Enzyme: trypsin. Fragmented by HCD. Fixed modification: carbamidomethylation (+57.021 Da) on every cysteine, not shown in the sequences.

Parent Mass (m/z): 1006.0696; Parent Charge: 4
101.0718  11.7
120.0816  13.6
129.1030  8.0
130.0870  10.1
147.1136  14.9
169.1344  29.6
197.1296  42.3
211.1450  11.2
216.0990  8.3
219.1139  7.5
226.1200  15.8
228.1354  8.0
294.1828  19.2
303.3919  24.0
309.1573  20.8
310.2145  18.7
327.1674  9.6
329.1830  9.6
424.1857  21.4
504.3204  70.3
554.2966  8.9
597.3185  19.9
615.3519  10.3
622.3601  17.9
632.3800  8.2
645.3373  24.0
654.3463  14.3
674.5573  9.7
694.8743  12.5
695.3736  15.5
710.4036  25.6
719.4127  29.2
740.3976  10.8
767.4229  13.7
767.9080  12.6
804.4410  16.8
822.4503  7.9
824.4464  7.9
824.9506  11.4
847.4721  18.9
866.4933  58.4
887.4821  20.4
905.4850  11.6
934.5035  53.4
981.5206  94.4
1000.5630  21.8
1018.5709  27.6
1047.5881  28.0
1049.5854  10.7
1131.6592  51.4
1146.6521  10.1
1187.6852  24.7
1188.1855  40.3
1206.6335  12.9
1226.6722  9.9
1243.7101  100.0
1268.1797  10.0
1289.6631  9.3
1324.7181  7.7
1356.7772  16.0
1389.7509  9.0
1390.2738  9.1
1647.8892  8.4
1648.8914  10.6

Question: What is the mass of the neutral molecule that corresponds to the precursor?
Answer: Take the m/z, subtract 1.00728, multiply what remains by 4, and you get 4020.249 Da.

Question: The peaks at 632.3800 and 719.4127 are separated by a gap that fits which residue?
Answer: Gap of 87.0327 observed, consistent with residue mass 87.0320 for serine (S).

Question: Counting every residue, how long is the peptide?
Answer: The peptide is 39 residues long.

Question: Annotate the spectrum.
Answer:
m/z 147.1136: y1 +K
m/z 294.1828: y2 +F
m/z 504.3204: y4 +PL
m/z 632.3800: y5 +Q
m/z 719.4127: y6 +S
m/z 847.4721: y7 +Q
m/z 934.5035: y8 +S
m/z 1047.5881: y9 +L
m/z 1146.6521: y10 +V
m/z 1243.7101: y11 +P
m/z 622.3601: y11 2+
m/z 1187.6852: y23 2+
m/z 219.1139: b2 +AF
m/z 597.3185: b6
m/z 710.4036: b7 +L
m/z 767.4229: b8 +G
m/z 866.4933: b9 +V
m/z 981.5206: b10 +D
m/z 1206.6335: b12 +PQ
m/z 654.3463: b13 2+ +T
m/z 767.9080: b15 2+ +VQ
m/z 1647.8892: b16 +I
m/z 824.4464: b16 2+
m/z 129.1030: y1-H2O
m/z 130.0870: y1-NH3
m/z 615.3519: y5-NH3
m/z 1289.6631: b13-H2O
m/z 645.3373: b13-H2O 2+
m/z 694.8743: b14-H2O 2+
m/z 1268.1797: b26-NH3 2+
m/z 1324.7181: b27-NH3 2+
m/z 169.1344: PV-CO internal
m/z 197.1296: PV internal
m/z 211.1450: IP internal
m/z 216.0990: SQ internal
m/z 226.1200: PQ internal
m/z 228.1354: VQ internal
m/z 309.1573: PQT-H2O internal
m/z 310.2145: IPV internal
m/z 327.1674: PQT internal
m/z 329.1830: QTV internal
m/z 554.2966: PQTVQ internal
m/z 101.0718: imm Q
m/z 120.0816: imm F
m/z 695.3736: b14-H2O 2+ M+1
m/z 824.9506: b16 2+ M+1
m/z 1188.1855: y23 2+ M+1
m/z 1648.8914: b16 M+1

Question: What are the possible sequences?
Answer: AFIGHALGVDPQTVQIPVIGGHSGVTILPVLSQSQPLFK
How sure: almost certain, 99%

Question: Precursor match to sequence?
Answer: The m/z should be 1006.0623 in theory, so the error is +7.3 ppm.